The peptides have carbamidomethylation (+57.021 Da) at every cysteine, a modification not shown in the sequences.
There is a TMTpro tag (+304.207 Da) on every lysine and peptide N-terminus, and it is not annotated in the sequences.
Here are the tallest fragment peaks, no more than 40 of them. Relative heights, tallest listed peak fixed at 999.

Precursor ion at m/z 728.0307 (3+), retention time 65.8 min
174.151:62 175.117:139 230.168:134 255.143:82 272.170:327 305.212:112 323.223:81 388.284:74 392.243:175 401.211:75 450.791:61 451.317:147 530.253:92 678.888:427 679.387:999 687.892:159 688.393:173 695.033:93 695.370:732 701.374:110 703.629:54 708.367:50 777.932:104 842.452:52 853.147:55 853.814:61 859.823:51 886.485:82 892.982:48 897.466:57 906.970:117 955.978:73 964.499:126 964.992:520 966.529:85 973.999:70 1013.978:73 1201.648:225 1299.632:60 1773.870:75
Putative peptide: KYIEIDS[+79.9663]DEEPR, 0.90
Molecular formula: C80[13C]14H151N18[15N]4O34P
Calculated monoisotopic mass: 2181.0852 Da
Intensity explained: 30%
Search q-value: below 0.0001
Source protein: Protein SDA1 homolog (SDAD1, Q9NVU7)
Position in protein: 579-590
Species: Homo sapiens
Matched peaks: 175.117 y1; 255.143 y2-NH3; 272.170 y2; 305.212 tag ion; 401.211 y3; 450.791 b2++; 530.253 y4; 695.370 precursor-H3PO4+++; 777.932 b8-H3PO4++; 842.452 b9-H3PO4++; 906.970 b10-H3PO4++

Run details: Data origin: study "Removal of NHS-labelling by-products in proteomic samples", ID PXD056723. Species listed for the study: Homo sapiens and Bos taurus. Sample conditions: strain: Expi293; material: cell line tryptic peptides; treatment: pooled quench conditions; extract: phosphopeptide enriched (Zr IMAC); pooled channels: Tris, hydroxylamine, methylamine quench. Peptides were generated by digestion with trypsin. Precursors were fragmented using HCD; instrument: Orbitrap Ascend.